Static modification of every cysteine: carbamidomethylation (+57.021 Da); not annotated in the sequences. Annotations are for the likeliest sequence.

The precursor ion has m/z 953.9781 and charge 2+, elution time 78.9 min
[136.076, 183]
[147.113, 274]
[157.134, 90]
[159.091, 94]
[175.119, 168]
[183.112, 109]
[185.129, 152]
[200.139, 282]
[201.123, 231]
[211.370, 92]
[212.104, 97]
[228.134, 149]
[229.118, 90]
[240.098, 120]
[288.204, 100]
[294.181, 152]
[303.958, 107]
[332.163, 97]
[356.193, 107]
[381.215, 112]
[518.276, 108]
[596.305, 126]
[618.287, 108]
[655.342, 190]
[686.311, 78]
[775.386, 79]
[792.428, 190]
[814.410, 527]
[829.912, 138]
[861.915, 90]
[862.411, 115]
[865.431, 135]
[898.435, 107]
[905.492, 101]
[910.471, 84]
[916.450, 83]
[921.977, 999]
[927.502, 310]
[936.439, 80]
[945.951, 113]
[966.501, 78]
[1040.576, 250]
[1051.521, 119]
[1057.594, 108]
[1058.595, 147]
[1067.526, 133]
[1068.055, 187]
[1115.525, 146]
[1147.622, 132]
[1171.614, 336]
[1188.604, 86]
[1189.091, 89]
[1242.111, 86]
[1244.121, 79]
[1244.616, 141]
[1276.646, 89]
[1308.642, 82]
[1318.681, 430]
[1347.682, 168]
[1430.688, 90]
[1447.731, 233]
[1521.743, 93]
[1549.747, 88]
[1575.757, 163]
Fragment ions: nothing assigned
Top candidate: unknown
Neutral mass: 1905.942 Da

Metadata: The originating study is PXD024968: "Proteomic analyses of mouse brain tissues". The sample analysed here came from Mus musculus. The protein sample was treated with trypsin for digestion. Spectra were recorded on Q Exactive HF using HCD fragmentation.